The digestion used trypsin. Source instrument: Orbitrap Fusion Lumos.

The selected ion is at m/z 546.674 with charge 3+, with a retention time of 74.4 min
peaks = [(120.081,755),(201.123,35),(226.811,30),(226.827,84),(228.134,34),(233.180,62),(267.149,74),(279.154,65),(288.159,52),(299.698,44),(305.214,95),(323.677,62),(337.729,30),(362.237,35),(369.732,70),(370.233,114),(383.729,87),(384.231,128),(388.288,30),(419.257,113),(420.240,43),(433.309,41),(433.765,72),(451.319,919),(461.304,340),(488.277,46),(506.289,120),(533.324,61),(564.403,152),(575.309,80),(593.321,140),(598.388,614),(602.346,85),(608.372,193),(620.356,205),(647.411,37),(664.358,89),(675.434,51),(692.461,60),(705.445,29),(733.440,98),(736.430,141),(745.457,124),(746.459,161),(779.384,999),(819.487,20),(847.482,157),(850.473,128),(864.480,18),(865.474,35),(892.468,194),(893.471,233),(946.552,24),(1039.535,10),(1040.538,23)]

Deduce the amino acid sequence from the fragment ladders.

The neutral mass is 1637.000 Da for the 3+ precursor at m/z 546.674.

y series (read from the C-terminus; start 19.018, water plus a proton):
y1 451.319: +432.301 = K(+304.21)
y2 564.403: +113.084 = L/I
y3 692.461: +128.058 = Q
Gap between the last y ion and the whole peptide (MH+): 945.55 = an unassigned stretch

b series, reading in from the N-terminus, initial value a proton (1.007):
b1 420.240: +419.233 = D with the terminal +304.21
b2 533.324: +113.084 = L/I
b3 620.356: +87.032 = S
b4 733.440: +113.084 = L/I
b5 847.482: +114.042 = N
b6 946.552: +99.070 = V
Step from the final b ion to the whole peptide (MH+ - H2O): 673.44 = an unassigned stretch

The peptide [TMTpro]-DLSLNVQLK[TMTpro] is the match, with a theoretical mass of 1637.001 Da. These steps cannot tell L from I.

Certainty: high, 99%
Peak assignments: cleaved tag (305.214), b1 (420.240), y1-H2O (433.309), y1 (451.319), b2 (533.324), y2 (564.403), b3-H2O (602.346), b3 (620.356), y3-NH3 (675.434), y3 (692.461), a4 (705.445), b4 (733.440), a5 (819.487), b5 (847.482), b6 (946.552)
Likely interfering peptide: [TMTpro]-NSSADLFFK[TMTpro], 3+, precursor 546.31. Ions: b2 (506.289), b3 (593.321), y2 (598.388), b4 (664.358), y3 (745.457), b5 (779.384), b6 (892.468), b7 (1039.535)